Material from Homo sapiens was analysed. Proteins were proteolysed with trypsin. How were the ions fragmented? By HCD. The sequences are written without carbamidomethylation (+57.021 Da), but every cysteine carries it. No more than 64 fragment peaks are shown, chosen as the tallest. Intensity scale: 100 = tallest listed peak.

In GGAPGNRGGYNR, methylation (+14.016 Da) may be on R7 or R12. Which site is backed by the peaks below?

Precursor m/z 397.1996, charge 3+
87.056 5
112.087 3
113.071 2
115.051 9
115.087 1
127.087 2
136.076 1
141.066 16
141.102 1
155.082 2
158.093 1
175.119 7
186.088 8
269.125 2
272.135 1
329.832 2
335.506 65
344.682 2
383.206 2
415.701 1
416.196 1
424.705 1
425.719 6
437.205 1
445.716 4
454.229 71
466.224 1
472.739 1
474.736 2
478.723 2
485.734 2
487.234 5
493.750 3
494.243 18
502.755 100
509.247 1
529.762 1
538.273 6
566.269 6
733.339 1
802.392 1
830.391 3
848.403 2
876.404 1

Site assignment: R7 (GGAPGNR[Methyl]GGYNR). Ion(s) y1 at 175.119, y4 at 509.247 and y5 at 566.269: match for R7, no match for R12.

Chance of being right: 99%
Annotation: 502.755 is y9(2+); 454.229 is y8(2+); 335.506 is y9(3+); 494.243 is y9-NH3(2+); 115.051 is b2; 186.088 is b3; 175.119 is y1; 566.269 is y5; 425.719 is y7(2+); 538.273 is y10(2+); 87.056 is a2; 445.716 is y8-NH3(2+); 112.087 is imm(R-NH3); 155.082 is internal-PG; 127.087 is internal-PG-CO; 269.125 is internal-PGN; 136.076 is imm(Y); 158.093 is a3; 509.247 is y4; 272.135 is y2-NH3; 529.762 is y10-NH3(2+)